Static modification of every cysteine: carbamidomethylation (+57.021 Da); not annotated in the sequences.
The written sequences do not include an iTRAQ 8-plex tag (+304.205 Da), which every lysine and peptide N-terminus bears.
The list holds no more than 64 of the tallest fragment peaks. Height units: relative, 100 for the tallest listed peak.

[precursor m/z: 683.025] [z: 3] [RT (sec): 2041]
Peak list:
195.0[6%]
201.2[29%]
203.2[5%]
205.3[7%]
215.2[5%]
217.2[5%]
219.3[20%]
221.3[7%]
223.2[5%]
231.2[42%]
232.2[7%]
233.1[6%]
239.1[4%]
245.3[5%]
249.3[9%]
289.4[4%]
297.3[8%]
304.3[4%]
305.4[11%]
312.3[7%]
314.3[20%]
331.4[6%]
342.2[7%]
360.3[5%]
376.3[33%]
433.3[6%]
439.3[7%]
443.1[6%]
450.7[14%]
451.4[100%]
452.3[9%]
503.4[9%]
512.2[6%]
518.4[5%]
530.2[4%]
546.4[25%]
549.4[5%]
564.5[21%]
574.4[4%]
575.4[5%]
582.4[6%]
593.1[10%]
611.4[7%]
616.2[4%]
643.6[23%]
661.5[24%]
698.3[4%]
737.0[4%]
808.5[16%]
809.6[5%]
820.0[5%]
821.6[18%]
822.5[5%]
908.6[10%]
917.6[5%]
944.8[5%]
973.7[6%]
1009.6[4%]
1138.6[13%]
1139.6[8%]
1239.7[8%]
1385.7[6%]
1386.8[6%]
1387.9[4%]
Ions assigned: {"y1 +K": 451.4, "y2 +I": 564.5, "y3 +P": 661.5, "y4 +M[Oxidation]": 808.5, "y9": 1386.8, "b1 +A": 376.3, "b2 +G": 433.3, "b3 +L": 546.4, "b5 +N[Deamidated]C": 821.6, "b6 +S": 908.6, "b7 +T": 1009.6, "b8 +E": 1138.6, "b9 +T": 1239.7, "y3-H2O": 643.6, "b9-H2O^2+": 611.4, "a3": 518.4, "y1 13C": 452.3, "y4 13C": 809.6, "b5 13C": 822.5, "y9 13C": 1387.9}
Plausible peptides:
  AGLN[Deamidated]CSTETM[Oxidation]PIK [0.95]
Elemental formula: C72[13C]14H147N21[15N]2O29S2; Explained intensity: 49%; Source protein: Eukaryotic translation initiation factor 2 subunit 1 (Eif2s1, P68101); Protein positions: 214-226; Stretches of unproven order: none

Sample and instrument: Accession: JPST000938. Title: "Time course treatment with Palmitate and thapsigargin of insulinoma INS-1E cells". Source organism: Rattus rattus. Sample details: material: INS-1E insulinoma cells; strain: INS-1E. The protease here was trypsin. Spectra from LTQ Orbitrap Velos, fragmentation method CID. The fragment scans are low resolution (about ±0.5 m/z).